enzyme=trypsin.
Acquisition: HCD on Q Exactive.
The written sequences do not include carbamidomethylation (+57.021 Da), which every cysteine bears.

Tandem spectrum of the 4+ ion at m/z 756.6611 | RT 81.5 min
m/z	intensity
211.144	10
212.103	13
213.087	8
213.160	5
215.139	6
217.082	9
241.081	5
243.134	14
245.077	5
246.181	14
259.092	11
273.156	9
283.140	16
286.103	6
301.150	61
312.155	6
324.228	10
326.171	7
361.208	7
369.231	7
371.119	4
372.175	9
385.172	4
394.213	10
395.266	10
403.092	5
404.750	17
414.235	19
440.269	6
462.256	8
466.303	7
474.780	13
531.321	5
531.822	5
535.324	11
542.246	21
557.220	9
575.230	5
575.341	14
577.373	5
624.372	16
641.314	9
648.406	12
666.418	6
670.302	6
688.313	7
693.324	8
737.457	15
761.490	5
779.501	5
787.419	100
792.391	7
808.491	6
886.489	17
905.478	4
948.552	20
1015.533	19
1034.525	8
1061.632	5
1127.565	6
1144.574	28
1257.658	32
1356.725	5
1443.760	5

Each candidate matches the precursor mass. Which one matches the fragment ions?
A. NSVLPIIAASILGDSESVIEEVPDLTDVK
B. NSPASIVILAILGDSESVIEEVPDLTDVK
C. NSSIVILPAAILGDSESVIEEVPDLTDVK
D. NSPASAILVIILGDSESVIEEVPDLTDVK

Candidate A: NSVLPIIAASILGDSESVIEEVPDLTDVK. Matching the b and y ions to the spectrum gives 17 for A, 12 for B, 12 for C and 13 for D.

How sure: 99%
Ion assignments:
211.144	internal-LP
213.087	internal-PD
213.160	internal-VL
215.139	internal-LT
217.082	internal-SE
241.081	internal-EE-18
243.134	internal-IE
246.181	y(2)
259.092	internal-EE
273.156	a(3)
283.140	b(3)-18
301.150	b(3)
312.155	internal-VPD
324.228	internal-LPI
326.171	internal-EVP
361.208	y(3)
372.175	internal-IEE
394.213	y(7)^2
395.266	internal-PIIA
414.235	b(4)
462.256	y(4)
466.303	internal-PIIAA
542.246	internal-PDLTD
575.341	y(5)
624.372	b(6)
641.314	internal-PDLTDV
737.457	b(7)
787.419	y(7)
808.491	b(8)
886.489	y(8)
948.552	b(10)-18
1015.533	y(9)
1061.632	b(11)-18
1144.574	y(10)
1257.658	y(11)
1356.725	y(12)
1443.760	y(13)